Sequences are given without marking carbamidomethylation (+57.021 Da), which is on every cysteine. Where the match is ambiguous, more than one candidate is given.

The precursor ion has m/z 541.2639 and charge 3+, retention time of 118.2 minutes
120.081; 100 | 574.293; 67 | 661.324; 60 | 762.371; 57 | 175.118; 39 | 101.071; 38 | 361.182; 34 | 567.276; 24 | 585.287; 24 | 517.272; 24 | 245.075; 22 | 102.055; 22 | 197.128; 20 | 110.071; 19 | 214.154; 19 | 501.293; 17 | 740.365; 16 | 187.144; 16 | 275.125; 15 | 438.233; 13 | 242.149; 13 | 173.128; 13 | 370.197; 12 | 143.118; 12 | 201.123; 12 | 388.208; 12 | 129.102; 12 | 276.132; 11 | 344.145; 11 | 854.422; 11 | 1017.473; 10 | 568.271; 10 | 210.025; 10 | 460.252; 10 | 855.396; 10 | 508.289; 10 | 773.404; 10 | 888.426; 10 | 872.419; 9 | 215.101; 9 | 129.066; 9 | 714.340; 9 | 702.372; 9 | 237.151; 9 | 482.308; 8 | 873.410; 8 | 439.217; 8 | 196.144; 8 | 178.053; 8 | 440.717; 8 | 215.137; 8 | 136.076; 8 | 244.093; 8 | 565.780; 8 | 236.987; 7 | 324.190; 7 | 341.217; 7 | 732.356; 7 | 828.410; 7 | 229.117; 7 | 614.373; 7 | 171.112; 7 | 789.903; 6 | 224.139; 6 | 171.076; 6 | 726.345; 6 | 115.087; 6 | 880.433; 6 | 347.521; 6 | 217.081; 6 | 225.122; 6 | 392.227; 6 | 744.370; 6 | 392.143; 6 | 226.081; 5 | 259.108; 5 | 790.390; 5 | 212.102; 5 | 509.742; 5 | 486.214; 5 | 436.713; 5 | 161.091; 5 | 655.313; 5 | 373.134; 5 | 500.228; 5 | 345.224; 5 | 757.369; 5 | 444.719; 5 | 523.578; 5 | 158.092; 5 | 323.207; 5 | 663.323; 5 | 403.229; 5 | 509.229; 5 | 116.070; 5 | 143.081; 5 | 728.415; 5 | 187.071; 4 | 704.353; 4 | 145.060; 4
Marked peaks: y1 at 175.118, y3 at 361.182, y4 at 460.252, y5 at 517.272, y6 at 574.293, y7 at 661.324, y8 at 762.371, b2 at 242.149, b3 at 341.217, b5 at 585.287, b6 at 732.356, y1-NH3 at 158.092, y9-H2O at 872.419, y9-NH3 at 873.410, y9-H2O++ at 436.713, b2-H2O at 224.139, b2-NH3 at 225.122, b3-H2O at 323.207, b3-NH3 at 324.190, b4-H2O at 438.233, b4-NH3 at 439.217, b5-H2O at 567.276, b6-H2O at 714.340, a1 at 101.071, a2 at 214.154, internal SG at 145.060, internal GE at 187.071, internal VD at 215.101, internal DE-CO at 217.081, internal DE at 245.075, internal FQ at 276.132, internal VDE at 344.145, internal DEF at 392.143, imm(E) at 102.055, imm(F) at 120.081
Proposed peptide: QLVDEFQTSGGVGER [firm]
PTMs: none | Monoisotopic mass: 1620.7744 Da | Error: -2.8 ppm | Share of listed intensity explained: 57% | Bond coverage: 11 of 14 | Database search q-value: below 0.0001 | Organism: Mus musculus | Observed mass: 1620.770 Da | Residues whose order the peaks leave open: Q1-L2, D4-E5, G13-E14
Apparently also in the isolation window: HHLIINEATLEDAGHYAVR (4+), giving b2 at 275.125, y3 at 345.224, b3 at 388.208, b4 at 501.293, y4 at 508.289, b5 at 614.373, b6 at 728.415, y7 at 773.404, y8 at 888.426, y9 at 1017.473

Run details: Species listed for the study: Homo sapiens and Mus musculus. Experimental condition: material: heart; time: adult (90 days); extract: mitochondria-enriched protein extract. Proteins were proteolysed with trypsin. Which instrument? Q Exactive.